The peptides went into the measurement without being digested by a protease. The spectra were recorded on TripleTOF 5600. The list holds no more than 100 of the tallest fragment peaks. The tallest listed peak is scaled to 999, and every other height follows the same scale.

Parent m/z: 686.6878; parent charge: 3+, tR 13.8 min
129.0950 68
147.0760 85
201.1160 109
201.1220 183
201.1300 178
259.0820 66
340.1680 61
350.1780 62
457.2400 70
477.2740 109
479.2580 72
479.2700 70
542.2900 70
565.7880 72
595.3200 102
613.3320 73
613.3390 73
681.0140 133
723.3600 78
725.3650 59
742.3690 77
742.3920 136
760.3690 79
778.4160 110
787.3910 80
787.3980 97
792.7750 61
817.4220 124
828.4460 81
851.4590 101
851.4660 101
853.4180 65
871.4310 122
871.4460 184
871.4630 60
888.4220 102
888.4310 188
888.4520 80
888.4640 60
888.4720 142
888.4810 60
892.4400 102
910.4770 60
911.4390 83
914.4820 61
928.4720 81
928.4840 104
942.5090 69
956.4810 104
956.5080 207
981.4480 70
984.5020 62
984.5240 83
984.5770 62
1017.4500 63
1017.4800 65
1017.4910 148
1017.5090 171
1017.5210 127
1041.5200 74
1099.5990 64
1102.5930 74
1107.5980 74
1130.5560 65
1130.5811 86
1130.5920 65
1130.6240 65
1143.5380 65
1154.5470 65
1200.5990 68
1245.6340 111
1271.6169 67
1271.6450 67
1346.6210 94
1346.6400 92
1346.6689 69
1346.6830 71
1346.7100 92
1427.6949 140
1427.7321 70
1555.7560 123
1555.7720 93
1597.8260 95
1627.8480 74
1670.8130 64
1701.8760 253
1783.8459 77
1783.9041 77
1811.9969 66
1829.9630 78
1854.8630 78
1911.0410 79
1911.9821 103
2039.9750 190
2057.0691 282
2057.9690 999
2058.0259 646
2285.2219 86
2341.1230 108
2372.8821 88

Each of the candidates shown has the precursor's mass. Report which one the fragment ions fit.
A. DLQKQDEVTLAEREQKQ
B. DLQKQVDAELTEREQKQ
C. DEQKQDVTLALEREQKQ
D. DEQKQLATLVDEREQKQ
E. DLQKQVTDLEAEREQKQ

Pick E, DLQKQVTDLEAEREQKQ.

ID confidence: 99%
Fragment assignments: {"y1": 147.08, "a2": 201.12, "y9++": 565.79, "b5-H2O": 595.32, "b5": 613.33, "parent-NH3+++": 681.01, "y12++": 723.36, "y13-H2O++": 778.42, "y13++": 787.39, "y6": 817.42, "b14++": 828.45, "y14++": 851.46, "y7-NH3": 871.43, "y7": 888.45, "b15++": 892.44, "b8-H2O": 910.48, "b8-NH3": 911.44, "b8": 928.47, "b16++": 956.48, "y8": 1017.49, "b9": 1041.52, "y9": 1130.58, "y10": 1245.63, "y11": 1346.67, "y12-H2O": 1427.69, "y13-H2O": 1555.77, "y14": 1701.88, "b15": 1783.90, "y15-H2O": 1812.00, "y15": 1829.96, "b16": 1911.98, "parent": 2058.03}